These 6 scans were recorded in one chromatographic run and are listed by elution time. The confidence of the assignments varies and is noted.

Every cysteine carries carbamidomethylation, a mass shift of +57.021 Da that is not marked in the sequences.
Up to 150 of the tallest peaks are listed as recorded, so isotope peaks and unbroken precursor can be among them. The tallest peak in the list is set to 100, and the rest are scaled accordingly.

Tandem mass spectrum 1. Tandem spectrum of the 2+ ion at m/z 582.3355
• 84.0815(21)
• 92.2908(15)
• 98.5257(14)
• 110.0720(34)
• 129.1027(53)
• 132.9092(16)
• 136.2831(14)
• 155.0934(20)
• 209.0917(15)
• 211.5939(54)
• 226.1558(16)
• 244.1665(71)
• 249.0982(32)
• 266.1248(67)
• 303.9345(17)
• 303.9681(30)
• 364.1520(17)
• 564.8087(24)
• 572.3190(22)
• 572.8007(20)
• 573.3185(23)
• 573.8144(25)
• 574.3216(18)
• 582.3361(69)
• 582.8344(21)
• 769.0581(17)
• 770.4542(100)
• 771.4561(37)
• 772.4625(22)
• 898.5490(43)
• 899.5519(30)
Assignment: HQKPVLTGQR
Match confidence: 60%
Competing matches: another sequence or form [40%]
Measured neutral mass: 1162.656 Da
Fragment matches:
* 770.4542 = y7
* 898.5490 = y8
* 266.1248 = b2
* 249.0982 = b2-NH3
* 572.3190 = b5-H2O
* 573.3185 = b5-NH3
* 573.8144 = precursor-NH3++
* 582.3361 = precursor++
* 226.1558 = int KP
* 84.0815 = Imm-K-NH3
* 110.0720 = Imm-H
* 574.3216 = precursor-NH3++ isotope
* 582.8344 = precursor++ isotope
* 771.4561 = y7 isotope
* 772.4625 = y7 2nd isotope
* 899.5519 = y8 isotope

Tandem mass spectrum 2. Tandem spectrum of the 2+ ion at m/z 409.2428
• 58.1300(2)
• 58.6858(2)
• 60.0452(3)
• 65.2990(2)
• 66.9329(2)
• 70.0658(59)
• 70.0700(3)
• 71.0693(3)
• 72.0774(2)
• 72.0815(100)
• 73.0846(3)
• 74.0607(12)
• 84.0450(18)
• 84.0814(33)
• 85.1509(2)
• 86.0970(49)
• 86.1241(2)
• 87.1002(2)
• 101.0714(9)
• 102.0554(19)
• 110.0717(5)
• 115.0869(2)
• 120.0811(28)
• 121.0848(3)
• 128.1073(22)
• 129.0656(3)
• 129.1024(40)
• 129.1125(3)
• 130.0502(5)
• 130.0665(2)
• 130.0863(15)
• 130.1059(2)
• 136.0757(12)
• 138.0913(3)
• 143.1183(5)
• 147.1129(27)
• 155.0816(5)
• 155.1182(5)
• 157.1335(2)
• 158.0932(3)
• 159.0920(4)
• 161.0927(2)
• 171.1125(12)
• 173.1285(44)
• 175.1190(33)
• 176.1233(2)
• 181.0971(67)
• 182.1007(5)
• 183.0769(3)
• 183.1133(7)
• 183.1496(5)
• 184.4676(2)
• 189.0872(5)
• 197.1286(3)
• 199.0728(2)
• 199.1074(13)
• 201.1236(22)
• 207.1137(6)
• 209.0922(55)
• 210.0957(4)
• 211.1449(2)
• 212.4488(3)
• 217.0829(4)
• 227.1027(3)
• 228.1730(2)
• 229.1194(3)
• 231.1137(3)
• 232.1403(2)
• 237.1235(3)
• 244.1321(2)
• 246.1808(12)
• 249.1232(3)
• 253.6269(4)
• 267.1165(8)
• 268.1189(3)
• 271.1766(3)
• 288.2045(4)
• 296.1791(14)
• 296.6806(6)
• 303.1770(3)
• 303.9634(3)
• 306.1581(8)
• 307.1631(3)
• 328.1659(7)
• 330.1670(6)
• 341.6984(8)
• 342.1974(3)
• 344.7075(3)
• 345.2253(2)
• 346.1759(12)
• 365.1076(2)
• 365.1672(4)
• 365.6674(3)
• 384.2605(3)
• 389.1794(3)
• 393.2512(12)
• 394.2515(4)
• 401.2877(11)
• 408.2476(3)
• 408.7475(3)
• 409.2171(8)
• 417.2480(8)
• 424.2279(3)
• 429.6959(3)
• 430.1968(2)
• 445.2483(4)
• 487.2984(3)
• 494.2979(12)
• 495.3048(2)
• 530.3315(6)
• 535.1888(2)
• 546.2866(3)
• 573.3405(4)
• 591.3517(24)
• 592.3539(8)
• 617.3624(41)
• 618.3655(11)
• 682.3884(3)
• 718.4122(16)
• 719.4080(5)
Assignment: VTSELLR
Match confidence: 95%
Molecular formula: C35H64N10O12; Calculated monoisotopic mass: 816.4705 Da; Mass error: +0.6 ppm; Bonds covered: 6 of 6; Measured neutral mass: 816.471 Da; Residues the ladder does not order: none
Fragment matches:
* 175.1190 = y1
* 288.2045 = y2
* 401.2877 = y3
* 530.3315 = y4
* 617.3624 = y5
* 718.4122 = y6
* 201.1236 = b2
* 158.0932 = y1-NH3
* 271.1766 = y2-NH3
* 384.2605 = y3-NH3
* 183.1133 = b2-H2O
* 173.1285 = a2
* 330.1670 = int SEL
* 60.0452 = Imm-S
* 72.0815 = Imm-V
* 74.0607 = Imm-T
* 84.0450 = Imm-E-H2O
* 86.0970 = Imm-L/I
* 102.0554 = Imm-E
* 129.1125 = Imm-R
* 73.0846 = Imm-V isotope
* 87.1002 = Imm-L/I isotope
* 176.1233 = y1 isotope
* 618.3655 = y5 isotope

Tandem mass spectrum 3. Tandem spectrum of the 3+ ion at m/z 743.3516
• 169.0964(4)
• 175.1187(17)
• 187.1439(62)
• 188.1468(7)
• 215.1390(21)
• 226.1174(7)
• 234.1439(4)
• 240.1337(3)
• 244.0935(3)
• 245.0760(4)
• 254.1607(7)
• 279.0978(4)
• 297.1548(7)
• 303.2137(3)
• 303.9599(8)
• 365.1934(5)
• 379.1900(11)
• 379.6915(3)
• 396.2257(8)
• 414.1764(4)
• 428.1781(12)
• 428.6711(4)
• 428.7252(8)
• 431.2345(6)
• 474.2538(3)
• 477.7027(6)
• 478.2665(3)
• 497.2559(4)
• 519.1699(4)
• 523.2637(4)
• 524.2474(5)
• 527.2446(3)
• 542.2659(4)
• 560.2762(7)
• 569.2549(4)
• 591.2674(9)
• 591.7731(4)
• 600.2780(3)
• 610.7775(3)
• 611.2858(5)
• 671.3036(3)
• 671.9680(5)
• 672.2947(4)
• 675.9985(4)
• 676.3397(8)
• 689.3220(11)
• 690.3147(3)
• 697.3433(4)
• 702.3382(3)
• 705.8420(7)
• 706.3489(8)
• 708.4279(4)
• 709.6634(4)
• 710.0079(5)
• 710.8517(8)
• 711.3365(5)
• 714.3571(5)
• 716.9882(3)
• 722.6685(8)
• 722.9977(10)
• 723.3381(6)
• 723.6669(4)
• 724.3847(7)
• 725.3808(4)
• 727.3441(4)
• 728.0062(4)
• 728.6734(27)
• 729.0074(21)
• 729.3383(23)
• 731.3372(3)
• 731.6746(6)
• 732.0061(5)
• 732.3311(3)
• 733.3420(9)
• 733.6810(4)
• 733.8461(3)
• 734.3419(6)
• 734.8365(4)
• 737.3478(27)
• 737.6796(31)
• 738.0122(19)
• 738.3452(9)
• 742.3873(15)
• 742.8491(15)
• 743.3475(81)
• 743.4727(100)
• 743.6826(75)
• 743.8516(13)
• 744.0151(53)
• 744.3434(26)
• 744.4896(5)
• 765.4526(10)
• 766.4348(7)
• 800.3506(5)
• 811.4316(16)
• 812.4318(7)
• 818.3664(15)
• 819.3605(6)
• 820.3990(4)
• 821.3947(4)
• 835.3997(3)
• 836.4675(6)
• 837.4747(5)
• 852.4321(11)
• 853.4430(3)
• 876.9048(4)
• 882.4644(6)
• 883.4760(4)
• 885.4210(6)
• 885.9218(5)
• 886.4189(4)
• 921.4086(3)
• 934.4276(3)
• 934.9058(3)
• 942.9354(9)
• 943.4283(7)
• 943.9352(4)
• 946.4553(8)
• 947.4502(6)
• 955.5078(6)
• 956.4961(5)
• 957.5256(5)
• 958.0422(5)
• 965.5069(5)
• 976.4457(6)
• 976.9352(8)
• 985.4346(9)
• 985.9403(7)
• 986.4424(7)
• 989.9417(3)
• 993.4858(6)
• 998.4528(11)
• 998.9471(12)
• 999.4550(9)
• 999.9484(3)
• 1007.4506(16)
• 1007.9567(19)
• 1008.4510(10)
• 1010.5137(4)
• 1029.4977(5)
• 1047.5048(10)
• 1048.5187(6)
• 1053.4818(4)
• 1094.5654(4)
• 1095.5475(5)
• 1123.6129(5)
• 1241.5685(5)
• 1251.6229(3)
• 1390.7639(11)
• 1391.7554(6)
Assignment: unidentified
Measured neutral mass: 2227.033 Da

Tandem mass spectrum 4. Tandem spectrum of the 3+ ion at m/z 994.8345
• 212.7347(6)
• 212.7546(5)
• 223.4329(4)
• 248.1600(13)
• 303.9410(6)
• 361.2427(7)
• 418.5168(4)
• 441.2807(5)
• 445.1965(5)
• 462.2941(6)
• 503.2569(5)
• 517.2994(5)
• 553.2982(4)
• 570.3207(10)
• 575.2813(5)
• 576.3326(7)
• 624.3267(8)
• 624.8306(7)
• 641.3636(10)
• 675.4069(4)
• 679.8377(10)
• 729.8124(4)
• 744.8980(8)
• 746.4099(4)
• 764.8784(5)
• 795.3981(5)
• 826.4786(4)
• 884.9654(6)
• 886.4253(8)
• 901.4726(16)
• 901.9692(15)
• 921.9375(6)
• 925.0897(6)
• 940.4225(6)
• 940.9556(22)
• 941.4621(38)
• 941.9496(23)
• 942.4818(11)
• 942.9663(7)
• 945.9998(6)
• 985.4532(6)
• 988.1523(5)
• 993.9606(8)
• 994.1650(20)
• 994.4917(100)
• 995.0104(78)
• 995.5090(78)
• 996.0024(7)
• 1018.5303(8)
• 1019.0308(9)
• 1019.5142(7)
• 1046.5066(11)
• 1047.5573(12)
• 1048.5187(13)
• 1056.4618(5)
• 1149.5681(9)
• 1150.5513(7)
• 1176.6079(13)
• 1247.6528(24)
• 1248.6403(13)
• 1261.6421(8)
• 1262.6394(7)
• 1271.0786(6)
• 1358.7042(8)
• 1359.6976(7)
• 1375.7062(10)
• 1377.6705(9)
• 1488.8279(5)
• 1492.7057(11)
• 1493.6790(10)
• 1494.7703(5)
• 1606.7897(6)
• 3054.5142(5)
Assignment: no reliable match
Measured neutral mass: 2981.482 Da

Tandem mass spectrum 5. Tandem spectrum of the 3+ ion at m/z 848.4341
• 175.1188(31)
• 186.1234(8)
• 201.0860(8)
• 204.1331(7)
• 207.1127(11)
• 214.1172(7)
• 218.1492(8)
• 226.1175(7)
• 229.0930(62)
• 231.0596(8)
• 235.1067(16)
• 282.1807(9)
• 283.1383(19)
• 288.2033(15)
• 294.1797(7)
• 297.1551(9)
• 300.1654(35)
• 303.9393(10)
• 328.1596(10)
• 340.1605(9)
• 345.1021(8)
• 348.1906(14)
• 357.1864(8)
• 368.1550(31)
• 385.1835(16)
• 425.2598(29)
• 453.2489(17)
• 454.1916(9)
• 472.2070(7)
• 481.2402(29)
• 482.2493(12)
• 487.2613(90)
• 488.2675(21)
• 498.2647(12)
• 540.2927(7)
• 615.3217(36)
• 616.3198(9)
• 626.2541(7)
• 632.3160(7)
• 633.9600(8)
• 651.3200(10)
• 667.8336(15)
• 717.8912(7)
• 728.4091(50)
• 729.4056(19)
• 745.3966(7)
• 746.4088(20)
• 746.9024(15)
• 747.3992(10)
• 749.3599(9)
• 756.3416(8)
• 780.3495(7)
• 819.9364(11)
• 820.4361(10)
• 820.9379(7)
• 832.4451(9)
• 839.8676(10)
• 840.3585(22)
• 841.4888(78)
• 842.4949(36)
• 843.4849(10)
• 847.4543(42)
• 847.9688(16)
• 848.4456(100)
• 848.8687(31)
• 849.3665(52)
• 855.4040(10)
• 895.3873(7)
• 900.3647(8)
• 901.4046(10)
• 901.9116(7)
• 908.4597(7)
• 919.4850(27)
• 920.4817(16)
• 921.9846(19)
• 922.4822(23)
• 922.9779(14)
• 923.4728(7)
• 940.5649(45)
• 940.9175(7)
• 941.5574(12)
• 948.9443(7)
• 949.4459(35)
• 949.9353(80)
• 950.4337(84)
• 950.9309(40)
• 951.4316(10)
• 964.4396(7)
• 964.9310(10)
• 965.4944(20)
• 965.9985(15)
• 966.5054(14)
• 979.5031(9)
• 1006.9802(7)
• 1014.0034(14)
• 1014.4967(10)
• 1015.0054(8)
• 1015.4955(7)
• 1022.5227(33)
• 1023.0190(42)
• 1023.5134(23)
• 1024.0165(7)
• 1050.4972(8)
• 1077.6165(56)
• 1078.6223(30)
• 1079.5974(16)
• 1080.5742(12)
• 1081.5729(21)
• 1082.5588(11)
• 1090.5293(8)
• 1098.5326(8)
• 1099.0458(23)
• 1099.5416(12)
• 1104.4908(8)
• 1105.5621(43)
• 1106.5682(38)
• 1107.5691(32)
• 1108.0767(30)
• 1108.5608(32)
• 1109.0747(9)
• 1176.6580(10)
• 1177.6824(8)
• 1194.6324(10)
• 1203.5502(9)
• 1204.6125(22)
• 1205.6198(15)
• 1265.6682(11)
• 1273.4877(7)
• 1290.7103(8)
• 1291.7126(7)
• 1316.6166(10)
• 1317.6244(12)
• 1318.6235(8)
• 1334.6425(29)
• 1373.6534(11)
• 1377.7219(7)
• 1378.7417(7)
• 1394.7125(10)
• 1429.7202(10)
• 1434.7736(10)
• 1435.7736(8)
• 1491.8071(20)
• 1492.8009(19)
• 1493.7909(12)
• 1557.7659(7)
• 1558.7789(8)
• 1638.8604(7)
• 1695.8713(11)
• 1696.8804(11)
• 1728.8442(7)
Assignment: no peptide assigned
Measured neutral mass: 2542.280 Da

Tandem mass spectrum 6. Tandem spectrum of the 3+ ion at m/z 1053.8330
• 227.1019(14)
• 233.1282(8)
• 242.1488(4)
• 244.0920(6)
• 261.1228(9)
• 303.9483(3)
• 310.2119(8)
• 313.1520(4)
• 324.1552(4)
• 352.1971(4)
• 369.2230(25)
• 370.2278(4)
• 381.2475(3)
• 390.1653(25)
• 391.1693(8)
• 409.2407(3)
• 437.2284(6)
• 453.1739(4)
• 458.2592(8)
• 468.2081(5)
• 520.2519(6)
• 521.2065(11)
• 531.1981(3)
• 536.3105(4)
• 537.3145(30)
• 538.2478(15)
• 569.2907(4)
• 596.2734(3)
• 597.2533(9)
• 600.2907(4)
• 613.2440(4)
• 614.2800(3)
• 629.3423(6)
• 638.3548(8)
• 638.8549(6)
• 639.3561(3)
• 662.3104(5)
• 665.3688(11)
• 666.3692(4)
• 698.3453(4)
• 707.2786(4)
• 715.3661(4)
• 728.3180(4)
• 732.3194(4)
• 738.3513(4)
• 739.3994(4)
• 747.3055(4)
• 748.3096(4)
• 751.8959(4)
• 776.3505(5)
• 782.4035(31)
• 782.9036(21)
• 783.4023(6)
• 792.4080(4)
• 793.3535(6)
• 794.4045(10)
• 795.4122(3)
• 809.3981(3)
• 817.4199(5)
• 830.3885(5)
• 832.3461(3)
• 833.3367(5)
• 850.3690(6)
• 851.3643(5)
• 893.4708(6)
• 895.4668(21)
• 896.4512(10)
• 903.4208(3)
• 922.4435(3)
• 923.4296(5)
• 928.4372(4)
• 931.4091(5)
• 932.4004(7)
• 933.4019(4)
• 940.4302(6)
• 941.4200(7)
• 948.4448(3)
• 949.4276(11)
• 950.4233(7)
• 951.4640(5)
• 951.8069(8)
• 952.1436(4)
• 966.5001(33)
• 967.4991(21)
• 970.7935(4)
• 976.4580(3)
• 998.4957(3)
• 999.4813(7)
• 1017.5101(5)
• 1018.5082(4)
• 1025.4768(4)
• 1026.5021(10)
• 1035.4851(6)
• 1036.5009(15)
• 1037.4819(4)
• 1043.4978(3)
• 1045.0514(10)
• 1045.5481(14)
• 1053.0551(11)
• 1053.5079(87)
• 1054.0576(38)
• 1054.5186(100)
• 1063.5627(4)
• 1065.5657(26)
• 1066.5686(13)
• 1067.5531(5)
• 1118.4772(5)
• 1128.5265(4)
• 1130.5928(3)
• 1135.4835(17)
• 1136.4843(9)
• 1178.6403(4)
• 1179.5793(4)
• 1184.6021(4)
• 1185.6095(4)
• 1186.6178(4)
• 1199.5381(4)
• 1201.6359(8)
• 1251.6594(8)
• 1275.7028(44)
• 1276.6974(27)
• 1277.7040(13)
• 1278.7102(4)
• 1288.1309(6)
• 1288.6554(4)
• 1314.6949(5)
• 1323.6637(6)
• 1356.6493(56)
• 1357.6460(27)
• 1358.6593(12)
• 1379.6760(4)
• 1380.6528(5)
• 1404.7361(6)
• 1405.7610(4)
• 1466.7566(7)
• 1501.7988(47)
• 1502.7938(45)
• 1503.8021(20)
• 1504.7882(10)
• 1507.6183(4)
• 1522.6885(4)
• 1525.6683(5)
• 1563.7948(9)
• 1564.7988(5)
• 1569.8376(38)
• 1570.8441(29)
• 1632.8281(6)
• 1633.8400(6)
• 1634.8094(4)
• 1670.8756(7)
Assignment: unassigned
Measured neutral mass: 3158.477 Da
Part of the spectrum fits: VSAENEYGVGEPYEMPEPIVATEQPAPPR, charge 3, m/z 1052.83; its peaks: y3 369.2230, y5 537.3145, y6 665.3688, y8 895.4668, b9 949.4276, y9 966.5001, y10 1065.5657, b11 1135.4835, y12 1275.7028, y14 1501.7988

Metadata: Sample from Mus musculus. Protease used: trypsin. Spectra were acquired by HCD fragmentation; the instrument was Q Exactive HF.